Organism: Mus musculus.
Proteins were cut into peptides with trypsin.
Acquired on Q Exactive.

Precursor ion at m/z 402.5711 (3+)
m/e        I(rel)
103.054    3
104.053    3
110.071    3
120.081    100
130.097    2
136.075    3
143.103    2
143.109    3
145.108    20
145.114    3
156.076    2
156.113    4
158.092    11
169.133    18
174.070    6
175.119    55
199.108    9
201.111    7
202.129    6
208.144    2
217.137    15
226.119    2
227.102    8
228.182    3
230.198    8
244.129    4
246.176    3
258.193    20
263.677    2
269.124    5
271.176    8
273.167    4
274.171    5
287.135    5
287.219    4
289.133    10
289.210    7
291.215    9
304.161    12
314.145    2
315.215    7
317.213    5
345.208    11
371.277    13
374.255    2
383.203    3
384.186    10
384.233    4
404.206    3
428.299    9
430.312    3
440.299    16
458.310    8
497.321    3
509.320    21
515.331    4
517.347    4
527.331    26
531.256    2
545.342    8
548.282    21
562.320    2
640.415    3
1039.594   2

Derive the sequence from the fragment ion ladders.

The 3+ precursor at m/z 402.5711 corresponds to a neutral mass of 1204.691 Da.

The y ladder begins at 19.018 (water plus a proton) and is read from the C-terminus:
y1 175.119: +156.101 = R
y2 304.161: +129.042 = E
y4 548.282: +244.121 = possibly F + P, or L/I + M
What is left from the last y ion to MH+: 657.42 = an unassigned stretch

b ions read from the N-terminal end; the starting point is a proton (1.007):
b1 258.193: +257.186 = L/I with the terminal +144.10
b2 371.277: +113.084 = L/I
b3 458.310: +87.033 = S
b4 545.342: +87.032 = S

The complement of y 548.282 lies 113.08 from b 545.342: L/I

Partial sequence: (+144.10)-LLSSL[gap 244.121]ER. Leu and Ile weigh the same, so both are written L.

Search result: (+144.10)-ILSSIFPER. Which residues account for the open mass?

244.121 Da is FP, whose residues add up to 244.121.
Its calculated mass is 1204.694 Da, and the precursor gives 1204.691.

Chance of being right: 99%
Ion assignments: 175.119: y1 | 304.161: y2 | 201.111: y3^2 | 548.282: y4 | 258.193: b1 | 371.277: b2 | 458.310: b3 | 545.342: b4 | 158.092: y1-NH3 | 287.135: y2-NH3 | 383.203: y3-H2O | 384.186: y3-NH3 | 531.256: y4-NH3 | 440.299: b3-H2O | 527.331: b4-H2O | 640.415: b5-H2O | 230.198: a1 | 430.312: a3 | 517.347: a4 | 199.108: int(PE-CO) | 227.102: int(PE) | 120.081: Imm-F | 145.108: whole tag